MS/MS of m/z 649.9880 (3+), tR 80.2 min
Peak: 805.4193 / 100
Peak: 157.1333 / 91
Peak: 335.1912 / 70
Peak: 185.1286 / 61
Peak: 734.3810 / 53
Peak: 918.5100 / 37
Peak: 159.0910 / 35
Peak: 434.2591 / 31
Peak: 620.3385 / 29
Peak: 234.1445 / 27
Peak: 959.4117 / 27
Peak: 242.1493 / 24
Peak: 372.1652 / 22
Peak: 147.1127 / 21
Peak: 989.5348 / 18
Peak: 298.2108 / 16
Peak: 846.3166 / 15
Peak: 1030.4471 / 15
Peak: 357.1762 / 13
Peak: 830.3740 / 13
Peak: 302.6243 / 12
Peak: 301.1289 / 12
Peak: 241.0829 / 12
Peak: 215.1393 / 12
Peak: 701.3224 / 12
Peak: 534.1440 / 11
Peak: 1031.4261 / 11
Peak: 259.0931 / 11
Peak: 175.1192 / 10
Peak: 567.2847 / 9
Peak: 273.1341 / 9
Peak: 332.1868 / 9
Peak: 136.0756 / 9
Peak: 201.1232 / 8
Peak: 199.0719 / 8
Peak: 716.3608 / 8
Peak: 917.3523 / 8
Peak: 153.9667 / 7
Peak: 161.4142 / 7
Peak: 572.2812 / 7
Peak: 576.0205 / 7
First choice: AIIQDC[+57.0215]EEALANWVTSK
Match confidence: very high, 99%
Alternatives: n/a
Theoretical neutral mass: 1946.9408 Da; Precursor error: +0.7 ppm; Explained intensity: 83%; Protein match: Sphingolipid long chain base-responsive protein PIL1 (ASPBRDRAFT_673367, A0A1L9UMG1); Position in protein: 250-266; Measured neutral mass: 1946.942 Da; Residues the ladder does not order: A1-I2, Q4-C6
Peaks accounted for: 147.11 (y1), 157.13 (a2), 159.09 (imm W), 185.13 (b2), 201.12 (internal-VT), 234.14 (y2), 241.08 (internal-EE-H2O), 242.15 (internal-IQ), 259.09 (internal-EE), 273.13 (internal-NW-CO), 298.21 (b3), 301.13 (internal-NW), 335.19 (y3), 357.18 (internal-IQD), 372.17 (internal-ANW), 434.26 (y4), 620.34 (y5), 701.32 (b6), 734.38 (y6), 805.42 (y7), 830.37 (b7), 918.51 (y8), 959.41 (b8), 989.53 (y9), 1030.45 (b9)

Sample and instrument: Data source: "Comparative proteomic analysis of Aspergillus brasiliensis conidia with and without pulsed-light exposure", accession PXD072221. Organism of origin: Aspergillus brasiliensis CBS 101740. Shotgun proteomics compared Aspergillus brasiliensis conidia exposed to a high-fluence pulsed-light treatment (xenon lamp) with untreated conidia, to assess molecular alterations such as oxidative damage. Four biological replicates per condition, label-free. Experimental condition: strain: CBS 101740; material: conidia; treatment: untreated control; dose: 0 J/cm2. Enzyme used for proteolysis: trypsin. Instrument | Q Exactive HF.